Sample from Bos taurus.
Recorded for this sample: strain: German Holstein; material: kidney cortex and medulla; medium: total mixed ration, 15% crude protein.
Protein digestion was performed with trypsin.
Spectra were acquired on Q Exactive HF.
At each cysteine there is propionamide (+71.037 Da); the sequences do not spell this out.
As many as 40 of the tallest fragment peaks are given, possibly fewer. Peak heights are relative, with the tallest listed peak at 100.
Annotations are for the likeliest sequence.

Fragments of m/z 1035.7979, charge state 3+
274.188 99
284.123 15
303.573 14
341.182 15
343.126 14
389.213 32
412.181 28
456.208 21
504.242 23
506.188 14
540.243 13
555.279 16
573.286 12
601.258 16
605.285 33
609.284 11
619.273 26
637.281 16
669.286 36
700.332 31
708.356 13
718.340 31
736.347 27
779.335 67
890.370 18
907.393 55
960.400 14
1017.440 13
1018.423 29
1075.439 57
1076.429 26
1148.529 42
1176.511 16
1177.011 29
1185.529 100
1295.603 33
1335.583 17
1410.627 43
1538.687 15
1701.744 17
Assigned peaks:
- 274.188: y2
- 284.123: internal-PGE
- 389.213: y3
- 412.181: internal-PGEQ
- 504.242: y4
- 506.188: b5-H2O
- 540.243: internal-PGEQGA
- 605.285: y5
- 609.284: a6
- 619.273: b6-H2O
- 637.281: b6
- 708.356: a7
- 718.340: b7-H2O
- 736.347: b7
- 779.335: y6
- 890.370: y7-NH3
- 907.393: y7
- 1017.440: y8-H2O
- 1018.423: y8-NH3
- 1148.529: y9
- 1176.511: y20-H2O++
- 1177.011: y20-NH3++
- 1185.529: y20++
- 1295.603: y10
- 1410.627: y11
- 1538.687: y12
- 1701.744: y13
Peptide: YDGSTIVPGEQGAEYQDFIQQCTDDVR
Probability correct: 99%
Mods: only the fixed ones | Precursor mass error: +1.6 ppm | Explained intensity: 75% | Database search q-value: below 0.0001 | Protein match: Coactosin-like protein (COTL1, Q2HJ57) | Taxon: Bos taurus | Precursor neutral mass: 3104.372 Da | Order not fixed by the main ion series: Y1-I6, P8-E14, I19-Q20, V26-R27